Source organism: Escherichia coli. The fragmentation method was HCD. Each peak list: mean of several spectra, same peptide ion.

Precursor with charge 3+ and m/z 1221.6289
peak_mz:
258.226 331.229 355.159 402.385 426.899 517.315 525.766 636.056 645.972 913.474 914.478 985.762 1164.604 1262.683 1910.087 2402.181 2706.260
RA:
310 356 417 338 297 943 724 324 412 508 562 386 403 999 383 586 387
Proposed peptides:
* RAEIVAGSEHIVPADAVIMAFGFRPHNMEWLAK (0.60)
Explained peaks: y3 = 331.229, int PADA = 355.159, y4 = 517.315, b10++ = 525.766, b9 = 913.474, b9 M+1 = 914.478, b12 = 1262.683